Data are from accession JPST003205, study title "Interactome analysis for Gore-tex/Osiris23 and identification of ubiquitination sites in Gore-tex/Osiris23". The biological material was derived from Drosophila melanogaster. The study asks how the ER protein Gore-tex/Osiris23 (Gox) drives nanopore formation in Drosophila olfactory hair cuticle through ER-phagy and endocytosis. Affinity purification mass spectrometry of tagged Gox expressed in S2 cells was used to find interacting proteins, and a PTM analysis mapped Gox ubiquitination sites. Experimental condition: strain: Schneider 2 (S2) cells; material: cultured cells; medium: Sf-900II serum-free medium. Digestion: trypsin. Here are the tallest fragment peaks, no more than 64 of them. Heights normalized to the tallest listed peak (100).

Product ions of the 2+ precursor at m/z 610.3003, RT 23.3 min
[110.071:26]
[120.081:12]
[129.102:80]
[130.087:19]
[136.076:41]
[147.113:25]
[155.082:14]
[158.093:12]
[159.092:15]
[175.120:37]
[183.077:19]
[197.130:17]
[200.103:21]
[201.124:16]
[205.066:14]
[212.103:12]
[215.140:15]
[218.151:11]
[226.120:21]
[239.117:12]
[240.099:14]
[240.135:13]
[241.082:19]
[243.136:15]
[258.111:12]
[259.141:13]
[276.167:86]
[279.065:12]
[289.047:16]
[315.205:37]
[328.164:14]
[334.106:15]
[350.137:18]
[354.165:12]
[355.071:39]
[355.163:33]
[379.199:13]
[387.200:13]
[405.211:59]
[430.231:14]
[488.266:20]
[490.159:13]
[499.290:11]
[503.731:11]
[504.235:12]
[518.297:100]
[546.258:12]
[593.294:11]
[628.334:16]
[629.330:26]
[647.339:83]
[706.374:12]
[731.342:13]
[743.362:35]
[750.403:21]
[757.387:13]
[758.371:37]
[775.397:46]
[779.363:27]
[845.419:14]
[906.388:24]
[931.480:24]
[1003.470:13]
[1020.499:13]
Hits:
1. AQQIDAYDPAK | 0.99
Mods: none
Molecular formula: C53H82N14O19
Monoisotopic mass: 1218.5881 Da
Mass error: -1.7 ppm
Intensity explained: 24%
Cleavages seen: 8 of 10
Protein match: CWF19-like protein 2 homolog (CG9213, Q9VXT5)
Position in protein: 182-192
Residues the ladder does not order: A1-Q2, D5-A6
Labelled peaks: 129.102 = y1-H2O, 130.087 = y1-NH3, 136.076 = imm(Y), 147.113 = y1, 183.077 = b2-NH3, 200.103 = b2, 201.124 = y2-NH3, 218.151 = y2, 315.205 = y3, 328.164 = b3, 430.231 = y4, 593.294 = y5, 779.363 = y7, 1003.470 = y9-NH3, 1020.499 = y9